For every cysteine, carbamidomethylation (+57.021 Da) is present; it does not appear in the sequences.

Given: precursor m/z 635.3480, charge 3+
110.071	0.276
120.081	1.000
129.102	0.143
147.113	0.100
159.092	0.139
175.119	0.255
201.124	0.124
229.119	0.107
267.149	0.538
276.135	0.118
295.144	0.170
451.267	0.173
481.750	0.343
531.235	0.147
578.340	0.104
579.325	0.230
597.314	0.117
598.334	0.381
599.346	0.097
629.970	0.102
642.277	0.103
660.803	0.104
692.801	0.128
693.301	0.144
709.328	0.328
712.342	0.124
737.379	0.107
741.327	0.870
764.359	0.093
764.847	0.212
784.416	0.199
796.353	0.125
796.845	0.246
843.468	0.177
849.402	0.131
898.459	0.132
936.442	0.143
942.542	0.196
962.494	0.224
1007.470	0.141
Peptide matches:
- VEIVHPPAVPQEGQYLK, strong
Modifications: none
Calculated monoisotopic mass: 1903.0203 Da
Bond coverage: 6 of 16
Observed mass: 1903.022 Da
Residues whose order the peaks leave open: V1-E2, I3-H5, P6-A8, P10-Q11, E12-L16
Ion assignments: 147.113 is y(1); 737.379 is y(6); 962.494 is y(8); 481.750 is y(8)^2+; 229.119 is b(2); 578.340 is b(5); 843.468 is b(8); 942.542 is b(9); 129.102 is y(1)-H2O; 201.124 is a(2); 110.071 is immonium H
Another precursor seems to contribute: FFQPTEM[+15.9949]ASHDFFQR, charge 3, m/z 635.29; its peaks: 175.119 is y(1); 295.144 is b(2); 597.314 is y(4); 712.342 is y(5); 849.402 is y(6); 1007.470 is y(8)

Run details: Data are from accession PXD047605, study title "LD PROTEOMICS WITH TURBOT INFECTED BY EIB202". The specimen is from Scophthalmus maximus. The sample: material: liver lipid droplets; time: 48 hours post-injection; treatment: PBS injection (control). Cleaved with trypsin. Run on Q Exactive HF, fragmented with HCD.